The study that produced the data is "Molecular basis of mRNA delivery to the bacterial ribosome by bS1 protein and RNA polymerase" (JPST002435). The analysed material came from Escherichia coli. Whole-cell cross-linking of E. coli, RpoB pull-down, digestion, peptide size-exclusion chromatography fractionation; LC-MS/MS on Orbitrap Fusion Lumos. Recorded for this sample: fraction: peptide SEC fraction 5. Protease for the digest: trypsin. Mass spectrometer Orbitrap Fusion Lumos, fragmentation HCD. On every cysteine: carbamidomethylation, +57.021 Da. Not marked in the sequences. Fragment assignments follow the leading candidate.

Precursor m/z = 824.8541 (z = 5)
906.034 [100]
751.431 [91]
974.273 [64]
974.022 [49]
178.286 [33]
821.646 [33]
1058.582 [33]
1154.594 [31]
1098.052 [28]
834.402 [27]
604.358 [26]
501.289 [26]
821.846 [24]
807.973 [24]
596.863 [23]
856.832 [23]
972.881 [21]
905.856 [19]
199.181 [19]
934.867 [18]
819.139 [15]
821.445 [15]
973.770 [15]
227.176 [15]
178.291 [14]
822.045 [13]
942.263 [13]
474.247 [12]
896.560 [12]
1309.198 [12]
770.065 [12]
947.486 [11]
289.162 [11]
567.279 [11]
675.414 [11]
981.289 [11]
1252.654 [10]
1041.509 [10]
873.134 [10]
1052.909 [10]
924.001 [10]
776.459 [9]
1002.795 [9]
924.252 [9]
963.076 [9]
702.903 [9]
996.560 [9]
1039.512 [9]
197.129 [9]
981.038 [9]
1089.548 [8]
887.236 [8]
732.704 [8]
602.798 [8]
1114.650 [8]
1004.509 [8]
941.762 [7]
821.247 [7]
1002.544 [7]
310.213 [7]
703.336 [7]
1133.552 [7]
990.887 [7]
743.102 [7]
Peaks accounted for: 896.56 y8, 675.41 y12++, 743.10 y20+++, 819.14 y22+++ +EV, 856.83 y23+++ +L, 905.86 y24+++ +F, 934.87 y25+++ +S, 972.88 y26+++ +N, 996.56 y27+++ +A, 1058.58 y29+++ +GE, 834.40 b7, 947.49 b8 +L, 474.25 b8++, 1004.51 b9 +G, 1133.55 b10 +E, 567.28 b10++, 602.80 b11++ +A, 703.34 b13++ +NS, 821.25 p-H2O^5, 821.45 p-NH3^5, 310.21 int(PVL), 821.65 p-NH3^5 isotope, 821.85 p-NH3^5 2nd isotope, 822.05 p-NH3^5 3rd isotope
Interpretation: AEYKDNLLGEANSFLEVLEQVSHLAPLDKPVLIIGER, 0.90
Elemental formula: C186H299N47O58
Calculated mass: 4119.1892 Da
Bond coverage: 12 of 36
Protein: Psp operon transcriptional activator (pspF, P37344)
Position in protein: 2-38
Organism: Escherichia coli
Measured neutral mass: 4119.234 Da
Residues the ladder does not order: A1-L7, E16-V17, L18-A25, P26-K29, P30-R37